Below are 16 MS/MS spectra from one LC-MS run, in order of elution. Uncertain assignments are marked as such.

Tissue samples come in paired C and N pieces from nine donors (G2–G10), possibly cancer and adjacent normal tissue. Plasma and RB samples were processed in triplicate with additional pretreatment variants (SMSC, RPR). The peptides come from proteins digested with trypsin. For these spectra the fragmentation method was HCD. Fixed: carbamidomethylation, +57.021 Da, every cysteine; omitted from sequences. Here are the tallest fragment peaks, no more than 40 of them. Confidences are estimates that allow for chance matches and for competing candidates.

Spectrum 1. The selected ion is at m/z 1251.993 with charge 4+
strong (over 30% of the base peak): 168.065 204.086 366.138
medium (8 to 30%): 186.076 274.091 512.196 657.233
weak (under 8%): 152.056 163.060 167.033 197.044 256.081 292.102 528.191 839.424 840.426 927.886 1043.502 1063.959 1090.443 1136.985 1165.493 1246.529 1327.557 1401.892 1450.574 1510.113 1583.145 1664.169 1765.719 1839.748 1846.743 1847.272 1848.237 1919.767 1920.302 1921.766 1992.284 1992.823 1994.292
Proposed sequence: unidentified

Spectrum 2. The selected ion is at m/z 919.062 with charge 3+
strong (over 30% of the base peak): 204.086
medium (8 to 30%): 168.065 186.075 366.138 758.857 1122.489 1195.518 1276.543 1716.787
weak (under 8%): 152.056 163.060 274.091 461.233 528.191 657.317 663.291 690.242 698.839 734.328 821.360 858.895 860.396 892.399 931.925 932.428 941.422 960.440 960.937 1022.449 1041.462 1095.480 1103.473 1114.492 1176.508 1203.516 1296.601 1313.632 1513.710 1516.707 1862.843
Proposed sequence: AEPPLN[Glycan:HexNAc3Hex3Fuc1]ASASDQGEK
Match confidence: probable, 90%
Lower-ranked matches: -
Order taken from the database: A1-E2, P3-N6, S10-D11, Q12-K15
Annotation: {"168.065": "oxonium HexNAc-2H2O", "186.075": "oxonium HexNAc-H2O", "204.086": "oxonium HexNAc", "366.138": "oxonium HexHexNAc", "461.233": "y(4)", "528.191": "oxonium Hex2HexNAc", "657.317": "y(13)^2", "663.291": "y(6)", "734.328": "y(7)", "821.360": "y(8)", "858.895": "Y1^2", "892.399": "y(9)", "931.925": "Y1+Fuc^2", "932.428": "Y1+Fuc^2 iso1", "960.440": "Y2^2", "960.937": "Y2^2 iso1", "1041.462": "Y3^2", "1122.489": "Y4^2", "1203.516": "Y5^2", "1296.601": "y(13)-17", "1313.632": "y(13)", "1513.710": "Y0", "1716.787": "Y1", "1862.843": "Y1+Fuc"}

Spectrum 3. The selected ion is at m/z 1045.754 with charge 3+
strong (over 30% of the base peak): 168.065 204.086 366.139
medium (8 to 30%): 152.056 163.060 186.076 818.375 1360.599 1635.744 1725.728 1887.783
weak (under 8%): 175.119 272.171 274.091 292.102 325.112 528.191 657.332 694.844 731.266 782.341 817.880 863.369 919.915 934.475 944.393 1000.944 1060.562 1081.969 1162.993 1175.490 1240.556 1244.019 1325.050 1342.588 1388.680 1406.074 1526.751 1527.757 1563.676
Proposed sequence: unknown

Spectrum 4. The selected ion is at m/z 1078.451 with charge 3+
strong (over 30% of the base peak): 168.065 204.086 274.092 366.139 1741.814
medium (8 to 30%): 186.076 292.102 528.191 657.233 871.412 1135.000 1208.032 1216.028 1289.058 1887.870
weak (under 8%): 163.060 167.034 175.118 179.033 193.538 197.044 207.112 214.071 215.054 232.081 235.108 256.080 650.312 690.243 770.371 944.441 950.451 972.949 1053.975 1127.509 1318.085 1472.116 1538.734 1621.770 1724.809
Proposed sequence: no reliable match

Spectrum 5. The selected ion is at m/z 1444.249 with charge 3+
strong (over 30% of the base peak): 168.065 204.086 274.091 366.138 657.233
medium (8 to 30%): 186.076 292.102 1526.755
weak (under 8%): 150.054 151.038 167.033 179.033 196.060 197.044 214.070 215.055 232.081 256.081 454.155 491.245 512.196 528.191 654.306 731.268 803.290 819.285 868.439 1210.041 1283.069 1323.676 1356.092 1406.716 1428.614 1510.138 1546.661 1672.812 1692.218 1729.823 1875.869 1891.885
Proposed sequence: IVN[Glycan:HexNAc5Hex6Fuc1NeuAc3]ETLYENTK
Match confidence: probable, 90%
Lower-ranked matches: -
Order taken from the database: I1-E4, T5-L6, E8-K11
Annotation: {"168.065": "oxonium HexNAc-2H2O", "186.076": "oxonium HexNAc-H2O", "204.086": "oxonium HexNAc", "274.091": "oxonium NeuAc-H2O", "292.102": "oxonium NeuAc", "366.138": "oxonium HexHexNAc", "491.245": "y(4)", "512.196": "oxonium HexHexNAcFuc", "528.191": "oxonium Hex2HexNAc", "654.306": "y(5)", "657.233": "oxonium HexHexNAcNeuAc", "868.439": "y(7)", "1323.676": "Y0", "1526.755": "Y1", "1672.812": "Y1+Fuc", "1729.823": "Y2", "1875.869": "Y2+Fuc", "1891.885": "Y3"}

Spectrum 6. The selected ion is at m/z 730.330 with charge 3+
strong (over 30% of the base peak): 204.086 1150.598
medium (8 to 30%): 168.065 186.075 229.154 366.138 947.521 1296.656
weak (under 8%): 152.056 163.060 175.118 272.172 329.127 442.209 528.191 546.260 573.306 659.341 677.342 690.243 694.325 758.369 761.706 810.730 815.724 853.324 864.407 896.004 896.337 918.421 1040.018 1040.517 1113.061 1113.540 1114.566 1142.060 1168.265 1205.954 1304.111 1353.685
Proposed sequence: unknown

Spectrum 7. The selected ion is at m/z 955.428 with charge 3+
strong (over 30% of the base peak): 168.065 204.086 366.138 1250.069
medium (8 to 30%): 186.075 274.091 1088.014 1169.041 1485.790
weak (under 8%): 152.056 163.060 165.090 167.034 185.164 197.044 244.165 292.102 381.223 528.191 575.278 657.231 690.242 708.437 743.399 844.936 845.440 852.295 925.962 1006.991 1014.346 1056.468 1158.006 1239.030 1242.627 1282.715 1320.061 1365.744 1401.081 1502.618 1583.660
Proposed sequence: AEFNITLIHPK, glycosylated (about 1582 Da of glycan, composition uncertain)
Match confidence: probable, 90%
Lower-ranked matches: -
Annotation: {"168.065": "oxonium HexNAc-2H2O", "186.075": "oxonium HexNAc-H2O", "204.086": "oxonium HexNAc", "244.165": "y(2)", "366.138": "oxonium HexHexNAc", "381.223": "y(3)", "528.191": "oxonium Hex2HexNAc", "575.278": "b(5)", "708.437": "y(6)", "743.399": "Y1^2", "844.936": "Y2^2", "845.440": "Y2^2 iso1", "925.962": "Y3^2", "1006.991": "Y4^2", "1088.014": "Y5^2", "1282.715": "Y0", "1485.790": "Y1"}

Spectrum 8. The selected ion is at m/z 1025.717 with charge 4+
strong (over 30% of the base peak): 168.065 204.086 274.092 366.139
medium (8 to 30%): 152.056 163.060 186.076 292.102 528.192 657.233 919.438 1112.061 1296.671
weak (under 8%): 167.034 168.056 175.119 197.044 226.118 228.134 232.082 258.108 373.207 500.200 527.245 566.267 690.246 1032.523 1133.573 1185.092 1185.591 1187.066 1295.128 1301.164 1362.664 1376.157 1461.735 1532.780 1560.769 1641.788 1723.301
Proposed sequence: unassigned

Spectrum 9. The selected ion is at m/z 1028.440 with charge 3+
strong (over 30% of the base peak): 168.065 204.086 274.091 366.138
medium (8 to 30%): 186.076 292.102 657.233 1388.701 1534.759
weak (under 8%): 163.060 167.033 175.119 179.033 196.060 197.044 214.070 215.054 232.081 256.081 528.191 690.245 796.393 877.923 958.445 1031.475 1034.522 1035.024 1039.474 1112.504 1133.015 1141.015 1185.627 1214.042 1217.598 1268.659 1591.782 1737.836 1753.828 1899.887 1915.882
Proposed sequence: not identified

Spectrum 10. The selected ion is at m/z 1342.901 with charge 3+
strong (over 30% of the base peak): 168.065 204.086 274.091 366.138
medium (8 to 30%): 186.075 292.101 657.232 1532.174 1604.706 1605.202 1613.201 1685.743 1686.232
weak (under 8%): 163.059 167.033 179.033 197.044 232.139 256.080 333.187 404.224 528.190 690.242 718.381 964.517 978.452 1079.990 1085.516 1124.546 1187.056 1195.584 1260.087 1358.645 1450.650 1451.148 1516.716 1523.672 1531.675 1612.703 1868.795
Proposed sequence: ITPNNN[Glycan:HexNAc3Hex5Fuc1NeuAc1]GTYACFVSNLATGR
Match confidence: probable, 90%
Lower-ranked matches: -
Order taken from the database: I1-T2, P3-N6, G7-T8, F12-V13, S14-L16, G19-R20
Annotation: {"168.065": "oxonium HexNAc-2H2O", "186.075": "oxonium HexNAc-H2O", "204.086": "oxonium HexNAc", "232.139": "y(2)", "274.091": "oxonium NeuAc-H2O", "292.101": "oxonium NeuAc", "333.187": "y(3)", "366.138": "oxonium HexHexNAc", "404.224": "y(4)", "528.190": "oxonium Hex2HexNAc", "657.232": "oxonium HexHexNAcNeuAc", "718.381": "y(7)", "964.517": "y(9)", "978.452": "y(18)^2", "1085.516": "Y0^2", "1124.546": "y(10)", "1187.056": "Y1^2", "1195.584": "y(11)", "1260.087": "Y1+Fuc^2", "1358.645": "y(12)", "1450.650": "Y4^2", "1451.148": "Y4^2 iso1", "1516.716": "y(14)", "1531.675": "Y5^2", "1532.174": "Y5^2 iso1"}

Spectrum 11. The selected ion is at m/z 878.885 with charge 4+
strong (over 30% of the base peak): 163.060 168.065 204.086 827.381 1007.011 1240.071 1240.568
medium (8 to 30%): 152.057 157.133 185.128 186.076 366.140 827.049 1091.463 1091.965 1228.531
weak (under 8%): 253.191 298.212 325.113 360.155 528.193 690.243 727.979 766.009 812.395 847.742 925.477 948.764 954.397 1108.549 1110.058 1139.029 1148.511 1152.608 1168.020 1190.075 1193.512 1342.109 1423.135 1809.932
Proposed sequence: LN[Glycan:HexNAc2Hex8]DTTLQVLNTWYTK
Match confidence: probable, 90%
Lower-ranked matches: -
Order taken from the database: L1-L6, Q7-V8, N10-K15
Annotation: {"168.065": "oxonium HexNAc-2H2O", "186.076": "oxonium HexNAc-H2O", "204.086": "oxonium HexNAc", "366.140": "oxonium HexHexNAc", "528.193": "oxonium Hex2HexNAc", "812.395": "y(6)", "925.477": "y(7)", "1007.011": "Y1^2", "1108.549": "Y2^2", "1152.608": "y(9)", "1809.932": "Y0"}

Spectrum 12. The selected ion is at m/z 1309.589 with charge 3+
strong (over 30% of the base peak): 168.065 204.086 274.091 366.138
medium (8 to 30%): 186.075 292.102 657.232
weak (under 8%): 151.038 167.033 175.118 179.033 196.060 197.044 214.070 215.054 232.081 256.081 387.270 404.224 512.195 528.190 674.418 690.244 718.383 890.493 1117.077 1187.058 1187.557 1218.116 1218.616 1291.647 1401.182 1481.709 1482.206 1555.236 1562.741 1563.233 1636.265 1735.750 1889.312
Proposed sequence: LDAPTNLQFVN[Glycan:HexNAc3Hex4Fuc1NeuAc1]ETDSTVLVR
Match confidence: probable, 90%
Lower-ranked matches: -
Order taken from the database: L1-E12, T13-D14, S15-V17, L18-V19
Annotation: {"168.065": "oxonium HexNAc-2H2O", "175.118": "y(1)", "186.075": "oxonium HexNAc-H2O", "204.086": "oxonium HexNAc", "274.091": "oxonium NeuAc-H2O", "292.102": "oxonium NeuAc", "366.138": "oxonium HexHexNAc", "387.270": "y(3)", "512.195": "oxonium HexHexNAcFuc", "528.190": "oxonium Hex2HexNAc", "657.232": "oxonium HexHexNAcNeuAc", "674.418": "y(6)", "890.493": "y(8)", "1218.116": "Y1^2", "1218.616": "Y1^2 iso1", "1481.709": "Y4^2", "1482.206": "Y4^2 iso1", "1562.741": "Y5^2", "1563.233": "Y5^2 iso1"}

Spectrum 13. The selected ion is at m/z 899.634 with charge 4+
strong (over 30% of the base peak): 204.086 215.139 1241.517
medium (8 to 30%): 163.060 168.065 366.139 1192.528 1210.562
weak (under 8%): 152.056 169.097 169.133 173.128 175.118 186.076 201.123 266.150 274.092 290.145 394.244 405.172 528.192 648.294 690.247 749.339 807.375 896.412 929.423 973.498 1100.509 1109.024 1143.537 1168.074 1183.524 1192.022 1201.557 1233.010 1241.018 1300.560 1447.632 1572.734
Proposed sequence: SLGSGGSVSQLFSN[Glycan:HexNAc2Hex6]FTGSVDDR
Match confidence: probable, 90%
Lower-ranked matches: -
Order taken from the database: S1-L2, G3-V8, S9-L11, F12-N14, G17-V19
Annotation: {"168.065": "oxonium HexNAc-2H2O", "173.128": "a(2)", "175.118": "y(1)", "186.076": "oxonium HexNAc-H2O", "201.123": "b(2)", "204.086": "oxonium HexNAc", "290.145": "y(2)", "366.139": "oxonium HexHexNAc", "405.172": "y(3)", "528.192": "oxonium Hex2HexNAc", "648.294": "y(6)", "749.339": "y(7)", "807.375": "Y1^3", "896.412": "y(8)", "973.498": "b(11)", "1109.024": "Y0^2", "1210.562": "Y1^2", "1572.734": "y(14)"}

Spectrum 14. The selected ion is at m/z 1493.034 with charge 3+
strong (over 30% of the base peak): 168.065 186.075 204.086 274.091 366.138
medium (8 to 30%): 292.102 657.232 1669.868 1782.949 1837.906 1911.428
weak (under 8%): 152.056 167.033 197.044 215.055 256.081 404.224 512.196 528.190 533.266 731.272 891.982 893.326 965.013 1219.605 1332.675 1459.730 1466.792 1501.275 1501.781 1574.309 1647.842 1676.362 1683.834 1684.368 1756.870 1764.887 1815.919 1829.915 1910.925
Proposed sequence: unidentified

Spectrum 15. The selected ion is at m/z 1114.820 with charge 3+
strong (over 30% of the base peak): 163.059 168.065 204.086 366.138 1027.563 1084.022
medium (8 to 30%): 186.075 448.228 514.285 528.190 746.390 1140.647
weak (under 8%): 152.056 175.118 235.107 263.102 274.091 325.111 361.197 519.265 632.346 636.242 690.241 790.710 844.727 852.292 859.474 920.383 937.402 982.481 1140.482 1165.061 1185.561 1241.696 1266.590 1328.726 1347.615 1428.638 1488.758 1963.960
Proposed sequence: DFVNCSTLPALNLASWR carrying about 1378 Da of N-glycan of unsettled composition
Match confidence: probable, 90%
Lower-ranked matches: -
Annotation: {"168.065": "oxonium HexNAc-2H2O", "175.118": "y(1)", "186.075": "oxonium HexNAc-H2O", "204.086": "oxonium HexNAc", "235.107": "a(2)", "263.102": "b(2)", "361.197": "y(2)", "366.138": "oxonium HexHexNAc", "448.228": "y(3)", "514.285": "y(9)^2", "519.265": "y(4)", "528.190": "oxonium Hex2HexNAc", "632.346": "y(5)", "636.242": "b(5)", "746.390": "y(6)", "790.710": "Y2^3", "844.727": "Y3^3", "859.474": "y(7)", "920.383": "b(8)-17", "937.402": "b(8)", "982.481": "Y0^2", "1027.563": "y(9)", "1084.022": "Y1^2", "1140.647": "y(10)", "1185.561": "Y2^2", "1241.696": "y(11)", "1266.590": "Y3^2", "1328.726": "y(12)", "1347.615": "Y4^2", "1428.638": "Y5^2", "1488.758": "y(13)", "1963.960": "Y0"}

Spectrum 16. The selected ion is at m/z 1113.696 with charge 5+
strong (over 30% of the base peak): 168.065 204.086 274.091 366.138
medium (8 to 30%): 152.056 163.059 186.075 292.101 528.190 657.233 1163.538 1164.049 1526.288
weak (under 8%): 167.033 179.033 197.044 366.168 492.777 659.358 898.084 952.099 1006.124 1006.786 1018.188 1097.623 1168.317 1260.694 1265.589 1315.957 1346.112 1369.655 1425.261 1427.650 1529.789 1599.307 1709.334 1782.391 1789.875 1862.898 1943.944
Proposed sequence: RSDSVILNVLYGPDAPTISPLN[Glycan:HexNAc5Hex6Fuc1NeuAc2]TSYR
Match confidence: probable, 90%
Lower-ranked matches: -
Order taken from the database: R1-V9, P13-D14, A15-R26
Annotation: {"168.065": "oxonium HexNAc-2H2O", "186.075": "oxonium HexNAc-H2O", "204.086": "oxonium HexNAc", "274.091": "oxonium NeuAc-H2O", "292.101": "oxonium NeuAc", "366.138": "oxonium HexHexNAc", "492.777": "b(9)^2", "528.190": "oxonium Hex2HexNAc", "657.233": "oxonium HexHexNAcNeuAc", "659.358": "b(12)^2", "1097.623": "b(10)", "1260.694": "b(11)", "1526.288": "Y1^2", "1529.789": "b(14)", "1599.307": "Y1+Fuc^2", "1789.875": "Y4^2"}